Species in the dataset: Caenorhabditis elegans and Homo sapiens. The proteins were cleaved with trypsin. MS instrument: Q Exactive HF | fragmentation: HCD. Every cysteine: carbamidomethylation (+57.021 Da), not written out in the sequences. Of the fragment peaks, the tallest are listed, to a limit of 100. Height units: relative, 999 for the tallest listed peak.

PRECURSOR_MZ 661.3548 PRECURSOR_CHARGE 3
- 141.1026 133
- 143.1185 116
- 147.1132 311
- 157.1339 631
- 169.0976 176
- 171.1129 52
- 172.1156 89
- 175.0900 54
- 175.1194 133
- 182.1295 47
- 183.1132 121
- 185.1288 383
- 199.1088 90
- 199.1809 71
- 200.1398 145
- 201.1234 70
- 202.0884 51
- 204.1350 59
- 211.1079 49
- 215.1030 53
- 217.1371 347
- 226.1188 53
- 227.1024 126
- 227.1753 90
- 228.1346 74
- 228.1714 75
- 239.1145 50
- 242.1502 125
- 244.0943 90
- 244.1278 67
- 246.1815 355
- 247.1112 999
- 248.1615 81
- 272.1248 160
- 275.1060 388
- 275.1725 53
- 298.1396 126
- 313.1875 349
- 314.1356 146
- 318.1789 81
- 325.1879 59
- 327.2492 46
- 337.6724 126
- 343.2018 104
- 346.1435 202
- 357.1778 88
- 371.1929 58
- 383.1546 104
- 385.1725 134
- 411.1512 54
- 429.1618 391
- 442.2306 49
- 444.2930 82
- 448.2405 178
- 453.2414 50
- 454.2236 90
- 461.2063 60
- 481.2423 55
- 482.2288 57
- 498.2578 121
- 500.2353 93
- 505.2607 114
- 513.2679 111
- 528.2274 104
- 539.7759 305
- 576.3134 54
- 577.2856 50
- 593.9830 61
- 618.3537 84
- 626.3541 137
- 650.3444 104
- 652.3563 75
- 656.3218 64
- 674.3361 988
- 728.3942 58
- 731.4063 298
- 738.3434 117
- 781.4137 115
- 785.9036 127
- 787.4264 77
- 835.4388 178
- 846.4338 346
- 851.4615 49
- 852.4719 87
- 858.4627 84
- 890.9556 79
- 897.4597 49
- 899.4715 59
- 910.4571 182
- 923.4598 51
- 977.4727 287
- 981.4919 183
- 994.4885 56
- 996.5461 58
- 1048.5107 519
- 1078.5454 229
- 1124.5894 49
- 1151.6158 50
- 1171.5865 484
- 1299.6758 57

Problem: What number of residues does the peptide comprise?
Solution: 19 residues in total.

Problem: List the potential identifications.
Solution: ALQVDGVKPTDALPESDVK (prob. 0.99)

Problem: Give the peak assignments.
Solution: y1 (147.1132); a2 (157.1339); b2 (185.1288); y2-H2O (228.1714); y2 (246.1815); VDG internal (272.1248); b3 (313.1875); PTD internal (314.1356); y6^2 (337.6724); y3-H2O (343.2018); VDGV internal (371.1929); PTDA internal (385.1725); PESD internal (429.1618); KPTD internal (442.2306); y4 (448.2405); PTDAL internal (498.2578); PESDV internal (528.2274); y5 (577.2856); y12^2 (650.3444); y6-H2O (656.3218); y6 (674.3361); y14^2 (728.3942); y15^2 (785.9036); y7 (787.4264); y16^2 (835.4388); y8 (858.4627); y17-NH3^2 (890.9556); y17^2 (899.4715); b11 (1124.5894); y11 (1171.5865); y12 (1299.6758)